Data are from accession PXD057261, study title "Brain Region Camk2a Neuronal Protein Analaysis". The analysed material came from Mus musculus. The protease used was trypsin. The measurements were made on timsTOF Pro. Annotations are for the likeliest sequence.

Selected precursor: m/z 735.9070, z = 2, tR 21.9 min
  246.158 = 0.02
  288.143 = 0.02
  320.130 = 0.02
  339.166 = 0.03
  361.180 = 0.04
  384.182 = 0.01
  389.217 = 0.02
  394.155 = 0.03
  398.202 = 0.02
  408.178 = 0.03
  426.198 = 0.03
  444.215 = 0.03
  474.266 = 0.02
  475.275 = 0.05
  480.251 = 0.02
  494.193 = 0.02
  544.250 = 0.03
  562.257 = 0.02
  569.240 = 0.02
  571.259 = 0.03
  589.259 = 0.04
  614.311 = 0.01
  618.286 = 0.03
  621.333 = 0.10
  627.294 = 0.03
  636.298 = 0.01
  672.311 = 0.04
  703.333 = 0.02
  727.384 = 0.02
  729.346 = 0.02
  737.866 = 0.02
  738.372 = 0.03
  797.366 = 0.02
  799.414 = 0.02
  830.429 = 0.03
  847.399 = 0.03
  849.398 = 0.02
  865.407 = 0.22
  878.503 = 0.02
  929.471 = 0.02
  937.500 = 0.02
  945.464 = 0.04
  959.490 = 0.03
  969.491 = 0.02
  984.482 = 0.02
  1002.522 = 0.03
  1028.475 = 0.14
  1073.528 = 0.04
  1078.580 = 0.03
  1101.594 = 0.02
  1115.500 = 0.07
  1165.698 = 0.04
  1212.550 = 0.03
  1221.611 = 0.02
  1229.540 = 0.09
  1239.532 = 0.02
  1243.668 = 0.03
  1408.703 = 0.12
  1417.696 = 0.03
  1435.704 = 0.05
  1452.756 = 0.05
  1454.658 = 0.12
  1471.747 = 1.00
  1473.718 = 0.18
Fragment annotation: y12 (1165.698), y4 (389.217), parent-17(2+) (727.384), b8 (799.414), b6-18 (569.240)
Candidate: (-17.03)-QHGPPSIVVAIAGNK (low, 60%); other (low, 40%)
Probably mixed in: ELNSYEDFLDAR (2+), giving y2 (246.158), y3 (361.180), y4 (474.266), y5 (621.333), y7 (865.407), y8 (1028.475), y9 (1115.500), y10 (1229.540)